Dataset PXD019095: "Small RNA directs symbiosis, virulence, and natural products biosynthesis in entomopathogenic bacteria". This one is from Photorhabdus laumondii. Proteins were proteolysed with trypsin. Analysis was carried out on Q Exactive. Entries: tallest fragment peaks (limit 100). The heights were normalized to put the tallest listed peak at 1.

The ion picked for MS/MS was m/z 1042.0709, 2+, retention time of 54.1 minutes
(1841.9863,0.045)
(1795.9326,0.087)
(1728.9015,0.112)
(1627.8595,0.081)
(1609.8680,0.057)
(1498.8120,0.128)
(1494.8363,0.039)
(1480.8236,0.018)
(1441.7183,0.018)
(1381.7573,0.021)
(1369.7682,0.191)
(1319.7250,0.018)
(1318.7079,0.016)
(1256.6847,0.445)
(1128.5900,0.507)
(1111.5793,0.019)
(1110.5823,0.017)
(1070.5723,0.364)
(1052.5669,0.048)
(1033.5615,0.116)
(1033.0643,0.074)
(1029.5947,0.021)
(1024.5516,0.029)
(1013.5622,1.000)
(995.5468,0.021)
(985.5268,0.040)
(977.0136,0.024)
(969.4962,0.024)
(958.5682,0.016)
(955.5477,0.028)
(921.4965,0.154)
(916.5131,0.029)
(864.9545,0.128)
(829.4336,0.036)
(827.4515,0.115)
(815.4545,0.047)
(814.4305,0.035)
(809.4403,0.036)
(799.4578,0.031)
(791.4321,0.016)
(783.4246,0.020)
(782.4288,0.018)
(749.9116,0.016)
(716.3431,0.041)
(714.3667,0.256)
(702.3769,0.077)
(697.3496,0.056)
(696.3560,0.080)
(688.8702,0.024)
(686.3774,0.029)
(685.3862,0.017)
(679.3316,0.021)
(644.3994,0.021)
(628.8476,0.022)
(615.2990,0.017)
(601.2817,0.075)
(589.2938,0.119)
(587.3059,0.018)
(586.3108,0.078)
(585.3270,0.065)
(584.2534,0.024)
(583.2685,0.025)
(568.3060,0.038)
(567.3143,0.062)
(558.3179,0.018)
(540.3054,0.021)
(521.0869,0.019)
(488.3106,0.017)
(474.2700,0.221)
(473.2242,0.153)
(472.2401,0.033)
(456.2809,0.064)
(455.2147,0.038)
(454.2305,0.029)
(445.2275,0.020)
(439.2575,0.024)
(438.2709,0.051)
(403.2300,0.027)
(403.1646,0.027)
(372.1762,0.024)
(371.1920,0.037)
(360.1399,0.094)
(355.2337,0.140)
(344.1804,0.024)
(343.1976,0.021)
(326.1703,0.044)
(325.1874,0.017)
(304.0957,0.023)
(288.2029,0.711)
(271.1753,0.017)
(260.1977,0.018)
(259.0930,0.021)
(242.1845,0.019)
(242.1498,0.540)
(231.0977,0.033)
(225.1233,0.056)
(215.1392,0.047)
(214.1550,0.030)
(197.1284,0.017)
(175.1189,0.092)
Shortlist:
#1 LQITEEIKDPTLIDADLR | 99%
Mods: none
Error: +3.1 ppm
Protein match: LPS O-antigen length regulator (fepE, A0A6L9JRS9)
Neutral mass: 2082.127 Da
Labelled peaks: {"y9": 1013.5622, "y2": 288.2029, "b2": 242.1498, "y10": 1128.5900, "y11": 1256.6847, "b9": 1070.5723, "b6": 714.3667, "y4": 474.2700, "y12": 1369.7682, "y16++": 921.4965, "int ITEE": 473.2242, "b3": 355.2337, "y13": 1498.8120, "y15++": 864.9545, "y5": 589.2938, "parent-NH3++": 1033.5615, "b7": 827.4515, "y15": 1728.9015, "int TEE": 360.1399, "y1": 175.1189, "b16": 1795.9326, "y14": 1627.8595, "b6-H2O": 696.3560, "y6": 702.3769, "parent-H2O++": 1033.0643, "b5": 585.3270, "b4": 456.2809, "b5-H2O": 567.3143, "b14": 1609.8680, "b2-NH3": 225.1233, "b6-H2O M+1": 697.3496, "b4-H2O": 438.2709, "b9-H2O": 1052.5669, "int IT": 215.1392, "y7": 815.4545, "y16": 1841.9863, "int ITE-H2O": 326.1703, "y17++": 985.5268, "b13": 1494.8363, "b7-H2O": 809.4403, "y14++": 814.4305, "int TE": 231.0977, "int QITE": 472.2401, "a7": 799.4578, "a2": 214.1550, "y8": 916.5131, "a6": 686.3774, "b8": 955.5477, "y3": 403.2300, "b4-NH3": 439.2575, "int EEI": 372.1762, "y17-NH3++": 977.0136, "int ITE": 344.1804, "y11++": 628.8476, "y9-H2O": 995.5468, "int QIT": 343.1976, "int EE": 259.0930, "int PTLID": 540.3054, "b12": 1381.7573, "int IK": 242.1845, "y10-H2O M+1": 1111.5793, "y10-H2O": 1110.5823, "y2-NH3": 271.1753, "int IT-H2O": 197.1284, "y12++": 685.3862, "int QIT-H2O": 325.1874, "y13++": 749.9116}